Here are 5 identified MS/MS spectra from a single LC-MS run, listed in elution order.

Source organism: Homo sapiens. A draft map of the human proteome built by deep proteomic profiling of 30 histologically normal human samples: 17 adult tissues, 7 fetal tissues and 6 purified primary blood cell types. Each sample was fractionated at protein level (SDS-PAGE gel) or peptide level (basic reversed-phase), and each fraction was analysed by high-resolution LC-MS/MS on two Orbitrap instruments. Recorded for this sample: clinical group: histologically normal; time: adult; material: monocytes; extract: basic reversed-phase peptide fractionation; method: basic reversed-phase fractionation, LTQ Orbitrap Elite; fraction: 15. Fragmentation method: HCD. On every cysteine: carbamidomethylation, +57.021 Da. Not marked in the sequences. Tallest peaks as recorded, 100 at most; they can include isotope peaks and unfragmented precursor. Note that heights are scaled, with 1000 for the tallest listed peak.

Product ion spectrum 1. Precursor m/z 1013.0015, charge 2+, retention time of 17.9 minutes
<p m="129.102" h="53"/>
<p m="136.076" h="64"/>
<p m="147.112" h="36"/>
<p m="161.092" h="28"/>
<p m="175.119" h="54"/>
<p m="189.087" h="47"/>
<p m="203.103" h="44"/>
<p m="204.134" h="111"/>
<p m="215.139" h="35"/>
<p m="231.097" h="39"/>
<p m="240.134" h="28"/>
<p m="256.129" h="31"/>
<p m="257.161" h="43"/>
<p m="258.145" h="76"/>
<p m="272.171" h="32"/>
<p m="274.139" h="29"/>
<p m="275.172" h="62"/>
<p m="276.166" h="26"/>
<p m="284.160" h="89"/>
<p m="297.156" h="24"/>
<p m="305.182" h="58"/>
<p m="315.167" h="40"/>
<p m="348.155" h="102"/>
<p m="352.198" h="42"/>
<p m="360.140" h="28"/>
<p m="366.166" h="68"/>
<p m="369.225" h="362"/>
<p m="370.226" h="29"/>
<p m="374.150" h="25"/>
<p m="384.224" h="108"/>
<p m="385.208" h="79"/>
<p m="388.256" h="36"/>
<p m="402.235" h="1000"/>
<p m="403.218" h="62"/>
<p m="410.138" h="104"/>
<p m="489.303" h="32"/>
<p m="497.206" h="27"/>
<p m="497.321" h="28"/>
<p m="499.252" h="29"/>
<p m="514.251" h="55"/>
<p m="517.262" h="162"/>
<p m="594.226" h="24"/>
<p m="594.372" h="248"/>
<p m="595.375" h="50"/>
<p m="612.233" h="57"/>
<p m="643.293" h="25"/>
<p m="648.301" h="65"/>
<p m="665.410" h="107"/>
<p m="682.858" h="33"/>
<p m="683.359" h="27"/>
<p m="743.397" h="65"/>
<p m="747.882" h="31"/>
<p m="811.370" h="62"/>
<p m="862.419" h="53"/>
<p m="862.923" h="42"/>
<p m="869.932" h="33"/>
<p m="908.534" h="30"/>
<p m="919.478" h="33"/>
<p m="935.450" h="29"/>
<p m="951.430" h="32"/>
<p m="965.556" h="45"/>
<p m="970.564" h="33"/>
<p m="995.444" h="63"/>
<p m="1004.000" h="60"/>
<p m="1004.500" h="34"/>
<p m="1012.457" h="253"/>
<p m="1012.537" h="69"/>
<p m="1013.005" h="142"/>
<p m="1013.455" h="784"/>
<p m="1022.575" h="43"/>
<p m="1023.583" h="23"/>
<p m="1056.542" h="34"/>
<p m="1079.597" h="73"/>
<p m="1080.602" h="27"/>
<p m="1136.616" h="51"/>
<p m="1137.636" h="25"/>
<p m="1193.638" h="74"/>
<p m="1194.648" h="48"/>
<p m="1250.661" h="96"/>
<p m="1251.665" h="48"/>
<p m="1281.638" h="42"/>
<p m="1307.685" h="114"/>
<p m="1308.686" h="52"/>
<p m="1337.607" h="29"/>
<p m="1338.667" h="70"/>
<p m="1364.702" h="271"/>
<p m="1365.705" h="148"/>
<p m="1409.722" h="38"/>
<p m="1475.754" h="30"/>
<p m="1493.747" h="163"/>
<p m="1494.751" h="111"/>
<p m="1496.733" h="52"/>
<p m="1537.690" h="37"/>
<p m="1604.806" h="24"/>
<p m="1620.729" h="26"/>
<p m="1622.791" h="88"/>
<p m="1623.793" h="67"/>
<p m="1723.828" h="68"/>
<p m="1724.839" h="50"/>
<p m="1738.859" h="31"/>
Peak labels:
- a2, 161.092
- y1, 175.119
- b2, 189.087
- int TE-CO, 203.103
- int TL, 215.139
- int TE, 231.097
- int SVA-H2O, 240.134
- int SVA, 258.145
- y2, 272.171
- b3-H2O, 284.160
- int GSVA, 315.167
- y3-NH3, 352.198
- int TEE, 360.140
- y3, 369.225
- y3 isotope, 370.226
- b4-H2O, 385.208
- b4, 403.218
- y4, 497.321
- b5-H2O, 514.251
- y5, 594.372
- y5 isotope, 595.375
- b6-H2O, 643.293
- y6, 665.410
- y17++, 682.858
- y17++ isotope, 683.359
- y20++, 862.419
- y20++ isotope, 862.923
- y9, 908.534
- y10, 965.556
- precursor-H2O++, 1004.000
- precursor-H2O++ isotope, 1004.500
- precursor++, 1013.005
- y11, 1022.575
- y11 isotope, 1023.583
- y12, 1079.597
- y12 isotope, 1080.602
- y13, 1136.616
- y14, 1193.638
- y14 isotope, 1194.648
- y15, 1250.661
- y15 isotope, 1251.665
- y16, 1307.685
- y16 isotope, 1308.686
- y17, 1364.702
- y17 isotope, 1365.705
- y18, 1493.747
- y18 isotope, 1494.751
- y19, 1622.791
- y19 isotope, 1623.793
- y20, 1723.828
- y20 isotope, 1724.839
Proposed sequence: STLTEEGGGGGGGGGSVAPKPPR 99%
Mods: none | Measured neutral mass: 2023.988 Da

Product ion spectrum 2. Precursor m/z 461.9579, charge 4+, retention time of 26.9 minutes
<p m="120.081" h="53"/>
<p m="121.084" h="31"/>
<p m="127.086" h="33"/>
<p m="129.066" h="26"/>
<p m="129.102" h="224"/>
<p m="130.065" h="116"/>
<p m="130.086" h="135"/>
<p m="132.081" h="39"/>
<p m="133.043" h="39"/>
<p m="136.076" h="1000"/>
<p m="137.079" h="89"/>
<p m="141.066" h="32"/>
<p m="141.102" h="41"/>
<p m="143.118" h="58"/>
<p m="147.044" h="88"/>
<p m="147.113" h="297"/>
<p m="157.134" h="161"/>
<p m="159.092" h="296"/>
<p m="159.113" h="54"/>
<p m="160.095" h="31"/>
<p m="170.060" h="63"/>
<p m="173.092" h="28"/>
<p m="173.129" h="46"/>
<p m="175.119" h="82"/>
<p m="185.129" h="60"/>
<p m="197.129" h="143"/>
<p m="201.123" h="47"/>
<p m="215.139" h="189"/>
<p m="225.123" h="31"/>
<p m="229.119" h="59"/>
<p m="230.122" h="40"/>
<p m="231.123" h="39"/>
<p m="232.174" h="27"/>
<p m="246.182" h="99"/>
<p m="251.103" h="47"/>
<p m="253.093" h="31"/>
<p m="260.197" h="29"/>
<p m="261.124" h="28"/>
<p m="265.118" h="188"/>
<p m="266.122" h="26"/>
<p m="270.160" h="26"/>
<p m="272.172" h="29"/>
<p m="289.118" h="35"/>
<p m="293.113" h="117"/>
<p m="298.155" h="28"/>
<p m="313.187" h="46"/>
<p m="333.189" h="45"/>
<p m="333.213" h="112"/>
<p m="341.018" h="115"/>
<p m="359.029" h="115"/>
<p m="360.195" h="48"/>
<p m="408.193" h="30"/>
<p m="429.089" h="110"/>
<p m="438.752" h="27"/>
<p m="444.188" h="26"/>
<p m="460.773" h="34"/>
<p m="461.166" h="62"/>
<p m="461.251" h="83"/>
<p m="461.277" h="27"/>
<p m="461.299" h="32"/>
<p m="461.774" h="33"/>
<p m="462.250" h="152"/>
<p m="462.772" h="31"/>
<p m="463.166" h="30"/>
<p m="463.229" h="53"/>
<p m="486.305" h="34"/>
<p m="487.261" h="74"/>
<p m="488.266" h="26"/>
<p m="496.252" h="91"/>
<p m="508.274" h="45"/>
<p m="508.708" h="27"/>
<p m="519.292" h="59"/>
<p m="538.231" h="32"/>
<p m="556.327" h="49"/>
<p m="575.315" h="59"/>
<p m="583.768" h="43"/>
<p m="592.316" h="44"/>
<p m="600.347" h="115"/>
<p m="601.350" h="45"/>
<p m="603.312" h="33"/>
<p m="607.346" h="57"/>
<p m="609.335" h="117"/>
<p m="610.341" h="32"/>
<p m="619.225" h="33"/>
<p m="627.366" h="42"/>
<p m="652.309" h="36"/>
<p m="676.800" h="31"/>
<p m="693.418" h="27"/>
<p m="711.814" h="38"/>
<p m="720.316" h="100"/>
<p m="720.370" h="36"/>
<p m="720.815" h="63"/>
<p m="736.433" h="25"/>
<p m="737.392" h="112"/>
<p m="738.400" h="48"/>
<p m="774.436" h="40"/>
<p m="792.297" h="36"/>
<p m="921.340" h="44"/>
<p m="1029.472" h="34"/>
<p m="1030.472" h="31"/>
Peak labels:
- y1-H2O, 129.102
- y1-NH3, 130.086
- imm. Y, 136.076
- imm. Y isotope, 137.079
- y1, 147.113
- imm. W, 159.092
- imm. W isotope, 160.095
- y2, 246.182
- a2, 265.118
- a2 isotope, 266.122
- b2, 293.113
- y3, 333.213
- y4, 519.292
- y9++, 583.768
- y11++, 676.800
- y12++, 720.316
- y12++ isotope, 720.815
- y8, 1029.472
- y8 isotope, 1030.472
Proposed sequence: YELSGEHHDEEWSVK 99%
Mods: none | Measured neutral mass: 1843.802 Da

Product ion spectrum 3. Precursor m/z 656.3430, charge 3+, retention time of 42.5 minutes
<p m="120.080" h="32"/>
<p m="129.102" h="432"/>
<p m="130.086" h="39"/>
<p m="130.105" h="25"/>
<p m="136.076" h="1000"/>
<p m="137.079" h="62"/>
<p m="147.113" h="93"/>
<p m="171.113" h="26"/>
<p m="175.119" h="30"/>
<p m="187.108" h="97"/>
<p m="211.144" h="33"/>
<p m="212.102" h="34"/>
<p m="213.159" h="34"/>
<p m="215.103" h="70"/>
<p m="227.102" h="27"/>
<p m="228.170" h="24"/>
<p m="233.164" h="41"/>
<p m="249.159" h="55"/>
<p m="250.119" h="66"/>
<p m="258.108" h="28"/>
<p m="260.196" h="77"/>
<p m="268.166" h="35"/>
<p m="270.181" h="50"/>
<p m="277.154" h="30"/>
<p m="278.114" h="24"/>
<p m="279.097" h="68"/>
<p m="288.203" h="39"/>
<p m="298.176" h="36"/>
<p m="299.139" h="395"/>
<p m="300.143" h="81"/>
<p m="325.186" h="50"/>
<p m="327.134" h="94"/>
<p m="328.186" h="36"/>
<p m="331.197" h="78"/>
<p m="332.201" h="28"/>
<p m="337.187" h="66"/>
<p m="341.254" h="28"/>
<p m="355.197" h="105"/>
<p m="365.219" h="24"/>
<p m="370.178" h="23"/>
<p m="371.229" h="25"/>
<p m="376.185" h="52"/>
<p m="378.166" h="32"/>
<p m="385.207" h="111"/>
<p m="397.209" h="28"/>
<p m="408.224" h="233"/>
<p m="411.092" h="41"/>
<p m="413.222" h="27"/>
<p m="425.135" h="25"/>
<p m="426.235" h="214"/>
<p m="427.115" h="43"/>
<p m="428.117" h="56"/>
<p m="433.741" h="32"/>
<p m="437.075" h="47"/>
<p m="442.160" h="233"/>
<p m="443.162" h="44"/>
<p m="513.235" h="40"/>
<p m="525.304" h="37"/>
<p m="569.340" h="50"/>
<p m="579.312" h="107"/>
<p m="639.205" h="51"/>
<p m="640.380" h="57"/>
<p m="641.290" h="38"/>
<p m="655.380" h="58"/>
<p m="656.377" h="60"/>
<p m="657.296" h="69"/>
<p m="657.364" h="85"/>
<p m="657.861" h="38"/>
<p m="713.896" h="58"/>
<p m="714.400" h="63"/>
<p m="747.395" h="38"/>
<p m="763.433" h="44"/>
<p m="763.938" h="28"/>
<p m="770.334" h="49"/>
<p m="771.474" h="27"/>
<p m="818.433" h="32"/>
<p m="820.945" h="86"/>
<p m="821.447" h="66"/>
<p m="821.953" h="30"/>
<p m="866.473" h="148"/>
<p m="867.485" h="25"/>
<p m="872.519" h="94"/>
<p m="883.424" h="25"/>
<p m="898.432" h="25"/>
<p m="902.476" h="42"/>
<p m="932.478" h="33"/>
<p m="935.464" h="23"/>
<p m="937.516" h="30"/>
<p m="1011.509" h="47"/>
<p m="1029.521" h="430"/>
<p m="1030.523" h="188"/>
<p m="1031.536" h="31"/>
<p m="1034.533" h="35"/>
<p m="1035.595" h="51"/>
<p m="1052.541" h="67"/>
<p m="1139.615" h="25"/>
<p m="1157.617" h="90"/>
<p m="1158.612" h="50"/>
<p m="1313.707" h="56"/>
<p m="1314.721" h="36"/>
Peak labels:
- y1-H2O, 129.102
- y1-NH3, 130.086
- y1-H2O isotope, 130.105
- imm. Y, 136.076
- imm. Y isotope, 137.079
- y1, 147.113
- int LG, 171.113
- int DV-CO, 187.108
- int PN, 212.102
- int VL, 213.159
- int DV, 215.103
- int VK, 228.170
- int QE, 258.108
- y2, 260.196
- int VLG, 270.181
- int YD, 279.097
- a2, 299.139
- a2 isotope, 300.143
- b2, 327.134
- int DVL, 328.186
- y3-H2O, 371.229
- int YDV, 378.166
- int DVLG, 385.207
- b3, 442.160
- b3 isotope, 443.162
- y10++, 579.312
- int PNATQE, 641.290
- y13++, 713.896
- y13++ isotope, 714.400
- y6, 747.395
- y14++, 763.433
- y14++ isotope, 763.938
- y7, 818.433
- y15++, 820.945
- y15++ isotope, 821.447
- y15++ 2nd isotope, 821.953
- y16++, 902.476
- y8, 932.478
- y9-H2O, 1011.509
- y9, 1029.521
- y9 isotope, 1030.523
- y9 2nd isotope, 1031.536
- y10-H2O, 1139.615
- y10, 1157.617
- y10 isotope, 1158.612
- y12, 1313.707
- y12 isotope, 1314.721
Proposed sequence: YYDVLGVKPNATQEELK 99%
Mods: none | Measured neutral mass: 1966.007 Da

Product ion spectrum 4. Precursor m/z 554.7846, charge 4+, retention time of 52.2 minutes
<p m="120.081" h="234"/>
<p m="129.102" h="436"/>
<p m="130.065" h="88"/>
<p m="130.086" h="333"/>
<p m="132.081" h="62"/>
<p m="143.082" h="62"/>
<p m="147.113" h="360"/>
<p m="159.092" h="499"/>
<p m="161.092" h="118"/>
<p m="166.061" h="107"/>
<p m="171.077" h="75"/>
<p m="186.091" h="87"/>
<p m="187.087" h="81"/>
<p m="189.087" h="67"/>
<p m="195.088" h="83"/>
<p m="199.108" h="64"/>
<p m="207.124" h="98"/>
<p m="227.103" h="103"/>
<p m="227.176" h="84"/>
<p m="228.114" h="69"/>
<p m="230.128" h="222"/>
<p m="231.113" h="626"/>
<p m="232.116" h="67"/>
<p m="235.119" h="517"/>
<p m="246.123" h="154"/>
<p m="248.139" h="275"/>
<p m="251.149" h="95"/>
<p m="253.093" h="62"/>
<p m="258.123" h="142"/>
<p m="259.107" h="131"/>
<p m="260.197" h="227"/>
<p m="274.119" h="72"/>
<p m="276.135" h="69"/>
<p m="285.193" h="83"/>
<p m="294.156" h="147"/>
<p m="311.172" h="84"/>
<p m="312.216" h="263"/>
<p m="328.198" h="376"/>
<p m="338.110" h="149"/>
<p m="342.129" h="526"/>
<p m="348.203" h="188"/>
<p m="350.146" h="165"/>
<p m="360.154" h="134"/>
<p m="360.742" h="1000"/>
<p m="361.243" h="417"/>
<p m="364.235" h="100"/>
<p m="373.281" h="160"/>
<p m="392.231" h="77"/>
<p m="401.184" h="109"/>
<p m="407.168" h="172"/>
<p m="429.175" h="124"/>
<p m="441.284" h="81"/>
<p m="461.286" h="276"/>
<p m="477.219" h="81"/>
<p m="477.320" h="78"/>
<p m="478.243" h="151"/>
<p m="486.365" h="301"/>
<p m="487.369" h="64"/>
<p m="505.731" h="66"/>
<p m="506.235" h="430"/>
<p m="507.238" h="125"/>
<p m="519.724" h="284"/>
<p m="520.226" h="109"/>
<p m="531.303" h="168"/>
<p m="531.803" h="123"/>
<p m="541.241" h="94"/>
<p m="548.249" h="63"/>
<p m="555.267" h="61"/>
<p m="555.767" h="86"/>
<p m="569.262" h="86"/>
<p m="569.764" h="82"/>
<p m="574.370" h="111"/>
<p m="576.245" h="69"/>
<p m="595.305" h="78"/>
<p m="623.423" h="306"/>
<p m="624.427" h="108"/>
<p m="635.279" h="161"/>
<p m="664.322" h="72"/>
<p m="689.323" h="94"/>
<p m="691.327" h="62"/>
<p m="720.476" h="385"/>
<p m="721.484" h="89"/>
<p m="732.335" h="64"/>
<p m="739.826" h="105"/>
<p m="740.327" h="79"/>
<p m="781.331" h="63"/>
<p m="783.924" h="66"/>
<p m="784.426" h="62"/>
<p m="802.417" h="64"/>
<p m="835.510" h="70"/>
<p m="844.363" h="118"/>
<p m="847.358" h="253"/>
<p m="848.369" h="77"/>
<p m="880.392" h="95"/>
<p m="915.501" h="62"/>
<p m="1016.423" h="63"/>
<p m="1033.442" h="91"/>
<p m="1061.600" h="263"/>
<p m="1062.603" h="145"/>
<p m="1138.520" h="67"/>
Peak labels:
- imm. F, 120.081
- y1-H2O, 129.102
- y1-NH3, 130.086
- y1, 147.113
- imm. W, 159.092
- int TS-CO, 161.092
- int TS-H2O, 171.077
- int TS, 189.087
- int HG, 195.088
- int PE-CO, 199.108
- int PH-CO, 207.124
- int PE, 227.103
- int LL, 227.176
- int PH, 235.119
- int SW-CO, 246.123
- a2, 248.139
- int HL, 251.149
- int DH, 253.093
- b2-H2O, 258.123
- b2-NH3, 259.107
- y2, 260.197
- int SW, 274.119
- b2, 276.135
- int HGV, 294.156
- y5++, 312.216
- int PED, 342.129
- int PHL, 348.203
- int PDH, 350.146
- b3-NH3, 360.154
- y6++, 360.742
- y6++ isotope, 361.243
- int HLL, 364.235
- y3, 373.281
- int PDHG, 407.168
- int PHLL, 461.286
- int HLLL, 477.320
- y4, 486.365
- y4 isotope, 487.369
- int PDHGV, 506.235
- int PDHGV isotope, 507.238
- b9-H2O++, 519.724
- b9-H2O++ isotope, 520.226
- y9++, 531.303
- y9++ isotope, 531.803
- b10-H2O++, 569.262
- b10-H2O++ isotope, 569.764
- int PHLLL, 574.370
- int PEDPH, 576.245
- y5, 623.423
- y5 isotope, 624.427
- int PEDPHL, 689.323
- y6, 720.476
- y6 isotope, 721.484
- b13-H2O++, 739.826
- b13-H2O++ isotope, 740.327
- y14++, 783.924
- y14++ isotope, 784.426
- y7, 835.510
- b7-H2O, 844.363
- y9, 1061.600
- y9 isotope, 1062.603
Proposed sequence: QFTSWPDHGVPEDPHLLLK 99%
Mods: none | Measured neutral mass: 2215.109 Da

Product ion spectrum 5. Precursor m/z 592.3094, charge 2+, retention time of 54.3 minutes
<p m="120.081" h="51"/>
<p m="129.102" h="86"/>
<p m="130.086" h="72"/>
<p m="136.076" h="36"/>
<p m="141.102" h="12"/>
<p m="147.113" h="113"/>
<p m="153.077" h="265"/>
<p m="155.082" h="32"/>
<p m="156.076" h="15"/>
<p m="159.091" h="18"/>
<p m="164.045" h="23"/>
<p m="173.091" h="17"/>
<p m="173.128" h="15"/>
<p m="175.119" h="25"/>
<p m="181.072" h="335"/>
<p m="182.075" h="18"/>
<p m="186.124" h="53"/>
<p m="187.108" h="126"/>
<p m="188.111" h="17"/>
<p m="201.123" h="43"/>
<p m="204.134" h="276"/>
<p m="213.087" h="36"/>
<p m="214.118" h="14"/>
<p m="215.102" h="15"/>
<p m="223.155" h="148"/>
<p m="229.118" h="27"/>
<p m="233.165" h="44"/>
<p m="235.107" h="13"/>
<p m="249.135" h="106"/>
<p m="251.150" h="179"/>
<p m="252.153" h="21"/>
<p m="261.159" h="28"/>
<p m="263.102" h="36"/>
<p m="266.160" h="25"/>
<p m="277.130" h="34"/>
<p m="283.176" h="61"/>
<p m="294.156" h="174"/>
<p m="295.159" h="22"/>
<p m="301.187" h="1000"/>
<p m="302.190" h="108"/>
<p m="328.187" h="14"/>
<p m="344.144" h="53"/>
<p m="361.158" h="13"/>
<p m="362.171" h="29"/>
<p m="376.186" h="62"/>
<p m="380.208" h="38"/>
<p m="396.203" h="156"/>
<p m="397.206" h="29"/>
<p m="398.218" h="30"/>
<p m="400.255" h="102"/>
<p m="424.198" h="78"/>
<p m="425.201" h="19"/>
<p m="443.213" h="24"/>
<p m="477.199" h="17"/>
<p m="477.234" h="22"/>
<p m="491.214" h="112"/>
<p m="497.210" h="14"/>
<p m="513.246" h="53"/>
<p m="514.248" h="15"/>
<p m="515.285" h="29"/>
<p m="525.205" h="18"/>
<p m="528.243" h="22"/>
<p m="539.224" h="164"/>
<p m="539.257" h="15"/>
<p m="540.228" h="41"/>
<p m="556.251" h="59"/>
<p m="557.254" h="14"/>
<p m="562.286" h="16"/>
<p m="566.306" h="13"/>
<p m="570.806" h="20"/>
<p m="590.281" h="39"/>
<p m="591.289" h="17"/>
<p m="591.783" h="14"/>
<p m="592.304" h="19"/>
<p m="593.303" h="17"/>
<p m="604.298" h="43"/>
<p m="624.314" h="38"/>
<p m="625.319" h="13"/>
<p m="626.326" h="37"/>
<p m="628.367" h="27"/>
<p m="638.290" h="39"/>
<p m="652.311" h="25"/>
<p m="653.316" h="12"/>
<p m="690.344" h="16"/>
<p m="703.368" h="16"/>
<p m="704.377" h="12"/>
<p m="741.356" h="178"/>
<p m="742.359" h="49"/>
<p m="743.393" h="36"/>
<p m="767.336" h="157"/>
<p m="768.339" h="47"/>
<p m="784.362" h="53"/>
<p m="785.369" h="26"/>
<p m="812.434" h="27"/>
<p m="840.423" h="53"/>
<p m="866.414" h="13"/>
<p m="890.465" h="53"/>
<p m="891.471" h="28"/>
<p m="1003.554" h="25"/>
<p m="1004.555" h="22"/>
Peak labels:
- imm. F, 120.081
- y1-H2O, 129.102
- y1-NH3, 130.086
- y1, 147.113
- a1, 153.077
- int PG, 155.082
- b1, 181.072
- b1 isotope, 182.075
- y2-H2O, 186.124
- y2-NH3, 187.108
- y2-NH3 isotope, 188.111
- int DI-CO, 201.123
- y2, 204.134
- int DV, 215.102
- int DI, 229.118
- int LF-CO, 233.165
- int FD-CO, 235.107
- int LF, 261.159
- int FD, 263.102
- a2, 266.160
- y3-H2O, 283.176
- b2, 294.156
- b2 isotope, 295.159
- y3, 301.187
- y3 isotope, 302.190
- int IDV, 328.187
- int DID, 344.144
- int LFD, 376.186
- y4, 400.255
- int DIDV, 443.213
- int FDID, 491.214
- y5, 515.285
- b4, 556.251
- b4 isotope, 557.254
- y6, 628.367
- y7, 743.393
- b6, 784.362
- b6 isotope, 785.369
- y8, 890.465
- y8 isotope, 891.471
- y9, 1003.554
- y9 isotope, 1004.555
Proposed sequence: (carb)-HLFDIDVPGK 99%
Mods: carbamylation on the N-terminus | Measured neutral mass: 1182.604 Da